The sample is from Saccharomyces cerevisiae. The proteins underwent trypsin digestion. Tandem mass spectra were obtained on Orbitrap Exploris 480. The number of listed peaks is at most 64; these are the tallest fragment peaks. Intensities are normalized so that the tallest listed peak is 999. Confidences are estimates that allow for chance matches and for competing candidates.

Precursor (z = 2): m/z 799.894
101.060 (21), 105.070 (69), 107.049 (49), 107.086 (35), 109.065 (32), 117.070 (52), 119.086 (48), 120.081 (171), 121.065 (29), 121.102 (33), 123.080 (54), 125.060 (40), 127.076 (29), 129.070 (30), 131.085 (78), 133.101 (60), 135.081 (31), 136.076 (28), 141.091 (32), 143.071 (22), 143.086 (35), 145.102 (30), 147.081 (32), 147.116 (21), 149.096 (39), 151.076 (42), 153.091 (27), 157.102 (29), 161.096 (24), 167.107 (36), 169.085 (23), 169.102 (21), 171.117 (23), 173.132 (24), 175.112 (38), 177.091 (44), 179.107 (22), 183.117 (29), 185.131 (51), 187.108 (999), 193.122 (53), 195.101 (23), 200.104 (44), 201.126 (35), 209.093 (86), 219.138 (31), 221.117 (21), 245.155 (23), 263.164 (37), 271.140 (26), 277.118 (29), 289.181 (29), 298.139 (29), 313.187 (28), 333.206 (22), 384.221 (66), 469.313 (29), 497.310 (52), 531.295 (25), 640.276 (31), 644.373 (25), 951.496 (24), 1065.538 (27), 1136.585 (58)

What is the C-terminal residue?
A, that is, alanine.

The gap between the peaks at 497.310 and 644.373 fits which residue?
The peaks are 147.063 apart, matching phenylalanine (F) with residue mass 147.068.

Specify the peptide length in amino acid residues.
15 amino acid residues.

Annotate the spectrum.
y2 +PA (187.11), b2 +LA (185.13), b4 +AQ (384.22), b5 +I (497.31), b6 +F (644.37), b9 +GSY (951.50), b10 +N (1065.54), b11 +A (1136.59), y3-H2O (298.14), a5 (469.31), int(AQ) (200.10), int(AAQ) (271.14), int(FE) (277.12), int(AQI) (313.19), imm. F (120.08), imm. Y (136.08)

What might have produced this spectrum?
1. LAAQIFGSYNAFEPA	very high

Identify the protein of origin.
Cytochrome b-c1 complex subunit 1, mitochondrial (COR1, P07256), residues 280 to 294.